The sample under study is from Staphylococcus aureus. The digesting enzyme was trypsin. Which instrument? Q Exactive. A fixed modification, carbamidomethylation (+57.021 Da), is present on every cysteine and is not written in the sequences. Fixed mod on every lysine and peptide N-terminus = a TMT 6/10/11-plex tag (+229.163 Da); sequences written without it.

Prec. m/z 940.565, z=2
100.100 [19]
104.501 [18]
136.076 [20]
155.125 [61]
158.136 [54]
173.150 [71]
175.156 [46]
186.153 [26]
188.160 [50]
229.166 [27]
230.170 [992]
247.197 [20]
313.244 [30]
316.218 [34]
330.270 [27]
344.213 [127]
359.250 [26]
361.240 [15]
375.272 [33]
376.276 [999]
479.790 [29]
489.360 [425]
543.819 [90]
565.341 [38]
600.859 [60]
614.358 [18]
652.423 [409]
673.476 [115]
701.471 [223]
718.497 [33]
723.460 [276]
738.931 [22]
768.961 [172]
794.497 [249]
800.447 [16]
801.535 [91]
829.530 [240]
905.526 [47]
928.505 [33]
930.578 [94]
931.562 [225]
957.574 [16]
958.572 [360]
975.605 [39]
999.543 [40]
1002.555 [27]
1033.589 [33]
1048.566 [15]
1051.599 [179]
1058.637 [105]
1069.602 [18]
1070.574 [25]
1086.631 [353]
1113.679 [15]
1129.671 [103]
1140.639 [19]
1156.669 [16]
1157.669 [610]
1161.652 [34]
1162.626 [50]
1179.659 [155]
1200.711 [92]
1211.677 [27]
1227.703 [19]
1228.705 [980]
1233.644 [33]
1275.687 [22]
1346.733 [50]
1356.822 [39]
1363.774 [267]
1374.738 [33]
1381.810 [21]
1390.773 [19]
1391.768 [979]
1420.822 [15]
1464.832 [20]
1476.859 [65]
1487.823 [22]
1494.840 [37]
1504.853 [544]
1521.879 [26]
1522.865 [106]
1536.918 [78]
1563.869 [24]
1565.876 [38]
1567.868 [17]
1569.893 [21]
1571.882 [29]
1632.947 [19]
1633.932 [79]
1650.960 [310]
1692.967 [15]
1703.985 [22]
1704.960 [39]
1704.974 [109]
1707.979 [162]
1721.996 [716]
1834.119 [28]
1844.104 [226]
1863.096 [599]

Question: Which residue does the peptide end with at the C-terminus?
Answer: Lysine (K).

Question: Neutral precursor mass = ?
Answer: 1879.115 Da, found by subtracting 1.00728 from the m/z and multiplying the difference by 2.

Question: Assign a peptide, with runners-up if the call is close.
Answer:
1) NKQEQAAYIK | 99%

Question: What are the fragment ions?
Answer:
376.276	y1
489.360	y2
652.423	y3
723.460	y4
794.497	y5
1051.599	y7
1179.659	y8
1536.918	y9
768.961	y9++
344.213	b1
701.471	b2
829.530	b3
958.572	b4
1086.631	b5
543.819	b5++
1157.669	b6
1228.705	b7
1391.768	b8
1504.853	b9
359.250	y1-NH3
905.526	y6-NH3
1033.589	y7-H2O
1161.652	y8-H2O
1162.626	y8-NH3
1069.602	b5-NH3
1140.639	b6-NH3
1211.677	b7-NH3
1374.738	b8-NH3
1487.823	b9-NH3
316.218	a1
673.476	a2
801.535	a3
930.578	a4
1058.637	a5
1129.671	a6
1200.711	a7
1363.774	a8
1476.859	a9
931.562	prec-H2O++
136.076	imm Y
230.170	whole tag